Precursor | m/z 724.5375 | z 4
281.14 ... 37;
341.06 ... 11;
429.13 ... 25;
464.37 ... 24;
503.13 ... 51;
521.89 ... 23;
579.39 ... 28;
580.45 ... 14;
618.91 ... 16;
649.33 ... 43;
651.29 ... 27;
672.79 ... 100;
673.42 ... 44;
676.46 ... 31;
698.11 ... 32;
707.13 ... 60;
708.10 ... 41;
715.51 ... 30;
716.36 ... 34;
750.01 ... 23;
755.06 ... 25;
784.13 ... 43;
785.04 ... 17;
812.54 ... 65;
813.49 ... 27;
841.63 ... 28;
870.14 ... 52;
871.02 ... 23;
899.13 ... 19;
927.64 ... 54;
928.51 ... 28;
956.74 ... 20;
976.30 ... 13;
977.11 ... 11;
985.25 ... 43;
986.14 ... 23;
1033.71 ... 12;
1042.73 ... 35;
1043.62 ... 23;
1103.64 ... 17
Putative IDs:
1. M[+15.9949]KDEEYDDDDDNSNVDYYNVAH[+57.0215]R (prob. 0.15)
2. M[+15.9949]KDEEYDDDDDNSNVD[+57.0215]YYNVAHR (prob. 0.05)
3. M[+15.9949]KDEEYDD[+57.0215]DDDNSNVDYYNVAHR (prob. 0.05)
Measured neutral mass: 2894.121 Da
Peak labels under the best match:
698.11 → y11++
755.06 → y12++
870.14 → y14++
618.91 → y15+++
985.25 → y16++
750.01 → y18+++
649.33 → b5
464.37 → b7++
521.89 → b8++
579.39 → b9++
976.30 → y16-H2O++
1033.71 → y17-H2O++
812.54 → b6 or y13++
927.64 → b7 or y15++
1042.73 → y17++ or b8

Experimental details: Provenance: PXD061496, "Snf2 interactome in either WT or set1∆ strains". The analysed material came from Saccharomyces cerevisiae. The study asks whether the histone H3K4 methyltransferase complex SET1C/COMPASS interacts with and methylates the SWI/SNF remodeler subunit Snf2 in vivo. GFP-tagged Snf2 was affinity-purified with GFP nanobodies from wild-type and set1 deletion yeast strains (three biological replicates each, plus untagged controls), and co-purifying proteins and modifications were identified by LC-MS/MS. Sample details: material: Snf2-GFP affinity purification; extract: GFP nanobody pull-down, in-gel trypsin digest. Digested with trypsin. Instrument = Orbitrap Fusion. Fragment m/z values are accurate only to about 0.5.